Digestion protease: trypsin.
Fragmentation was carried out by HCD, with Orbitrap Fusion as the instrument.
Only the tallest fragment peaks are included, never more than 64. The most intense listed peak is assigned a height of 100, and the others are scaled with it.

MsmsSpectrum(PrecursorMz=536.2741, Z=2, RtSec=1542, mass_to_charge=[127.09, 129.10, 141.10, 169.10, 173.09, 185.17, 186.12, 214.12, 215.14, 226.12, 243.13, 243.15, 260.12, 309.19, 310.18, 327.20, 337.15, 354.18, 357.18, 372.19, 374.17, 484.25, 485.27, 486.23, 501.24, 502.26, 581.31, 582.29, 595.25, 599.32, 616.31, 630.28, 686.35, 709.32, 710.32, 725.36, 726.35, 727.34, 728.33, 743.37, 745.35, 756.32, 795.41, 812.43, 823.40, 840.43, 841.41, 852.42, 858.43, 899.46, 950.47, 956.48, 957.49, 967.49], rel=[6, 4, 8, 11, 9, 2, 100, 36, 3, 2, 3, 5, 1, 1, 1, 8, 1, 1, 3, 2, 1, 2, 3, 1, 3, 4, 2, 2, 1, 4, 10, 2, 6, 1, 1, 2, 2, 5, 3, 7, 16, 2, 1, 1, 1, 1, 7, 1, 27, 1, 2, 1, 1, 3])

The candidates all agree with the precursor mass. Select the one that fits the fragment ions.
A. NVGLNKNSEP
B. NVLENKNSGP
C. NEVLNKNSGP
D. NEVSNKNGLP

Option B. Counting the matched b and y ions gives 4 for A, 12 for B, 9 for C and 2 for D.

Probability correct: 0.99
Assigned peaks: 173.09 (y2), 260.12 (y3), 374.17 (y4), 502.26 (y5), 616.31 (y6), 745.35 (y7), 858.43 (y8), 214.12 (b2), 327.20 (b3), 812.43 (b7), 899.46 (b8), 956.48 (b9), 484.25 (y5-H2O), 727.34 (y7-H2O), 728.33 (y7-NH3), 840.43 (y8-H2O), 841.41 (y8-NH3), 309.19 (b3-H2O), 310.18 (b3-NH3), 795.41 (b7-NH3), 186.12 (a2), 215.14 (LE-CO internal), 243.13 (LE internal), 243.15 (NK internal), 354.18 (ENK-H2O internal), 357.18 (LEN internal), 372.19 (ENK internal), 485.27 (LENK internal), 486.23 (ENKN internal)